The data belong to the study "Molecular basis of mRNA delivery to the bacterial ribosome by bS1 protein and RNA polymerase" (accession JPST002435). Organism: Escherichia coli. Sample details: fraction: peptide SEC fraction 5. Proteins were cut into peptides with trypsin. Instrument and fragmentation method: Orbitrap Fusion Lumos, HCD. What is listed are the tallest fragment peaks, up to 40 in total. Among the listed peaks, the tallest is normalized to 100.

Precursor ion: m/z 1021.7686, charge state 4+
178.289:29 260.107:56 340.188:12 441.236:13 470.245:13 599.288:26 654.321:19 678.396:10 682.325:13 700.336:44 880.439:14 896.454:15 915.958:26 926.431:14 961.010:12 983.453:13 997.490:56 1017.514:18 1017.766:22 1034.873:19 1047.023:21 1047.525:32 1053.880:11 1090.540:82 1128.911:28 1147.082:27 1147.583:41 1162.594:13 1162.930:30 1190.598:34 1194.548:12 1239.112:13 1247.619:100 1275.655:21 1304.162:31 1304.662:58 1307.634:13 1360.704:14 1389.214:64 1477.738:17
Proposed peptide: VC[+57.0215]PIETPEGPNIGLINSLSVYAQTNEYGFLETPYR[+14.0157]K
Estimated probability: 0.75
Neutral mass: 4083.045 Da
Explained peaks: [(260.11, "b2+"), (340.19, "internal-PIE"), (441.24, "internal-PIET"), (470.25, "b4+"), (599.29, "b5+"), (678.40, "y5+"), (682.33, "b6-H2O+"), (700.34, "b6+"), (880.44, "y14++"), (915.96, "y15++"), (926.43, "b8+"), (983.45, "b9+"), (997.49, "y16++"), (1017.51, "parent-NH3++++"), (1017.77, "parent-NH3++++ M+1"), (1047.02, "y17++"), (1047.53, "y17++ M+1"), (1090.54, "y18++"), (1128.91, "y30+++"), (1147.08, "y19++"), (1147.58, "y19++ M+1"), (1162.59, "y31+++"), (1162.93, "y31+++ M+1"), (1190.60, "y20++"), (1194.55, "b11+"), (1239.11, "y21-NH3++"), (1247.62, "y21++"), (1275.66, "y34+++"), (1304.16, "y22++"), (1304.66, "y22++ M+1"), (1307.63, "b12+"), (1360.70, "y23++"), (1389.21, "y24++"), (1477.74, "b14+")]